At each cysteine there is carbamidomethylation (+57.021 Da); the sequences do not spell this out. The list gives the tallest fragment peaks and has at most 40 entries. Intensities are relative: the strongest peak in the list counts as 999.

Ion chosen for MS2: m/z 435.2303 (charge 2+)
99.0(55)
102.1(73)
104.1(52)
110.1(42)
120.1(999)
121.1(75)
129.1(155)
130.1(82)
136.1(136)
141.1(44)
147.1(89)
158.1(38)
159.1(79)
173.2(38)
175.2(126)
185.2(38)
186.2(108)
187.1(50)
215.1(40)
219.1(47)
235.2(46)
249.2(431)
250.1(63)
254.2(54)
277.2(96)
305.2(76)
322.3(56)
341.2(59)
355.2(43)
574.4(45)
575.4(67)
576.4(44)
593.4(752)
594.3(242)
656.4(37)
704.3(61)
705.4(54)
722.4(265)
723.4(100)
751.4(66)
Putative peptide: FEGTLFR
Chance of being right: 0.99
Modified residues: none
Theoretical neutral mass: 868.4443 Da
Precursor error: +2.0 ppm
Bonds covered: 4 of 6
Protein: Isopentenyl phosphate kinase (Nmar_0314, A9A426)
Protein positions: 239-245
Order not shown by the fragments: G3-L5
Annotated peaks:
m/z 593.4: y5
m/z 249.2: a2
m/z 722.4: y6
m/z 594.3: y5 13C
m/z 175.2: y1
m/z 723.4: y6 13C
m/z 277.2: b2
m/z 305.2: y2-NH3
m/z 575.4: y5-H2O
m/z 704.3: y6-H2O
m/z 322.3: y2
m/z 158.1: y1-NH3

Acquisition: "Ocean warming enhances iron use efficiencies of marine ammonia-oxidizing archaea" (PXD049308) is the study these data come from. The biological material was derived from Nitrosopumilus maritimus SCM1. Sample conditions: strain: SCM1; material: whole cells; medium: trace metal clean medium with 1 mM ammonia. Digestion enzyme: trypsin. Source instrument: Orbitrap Fusion. MS2 resolution: low (0.5 m/z tolerance).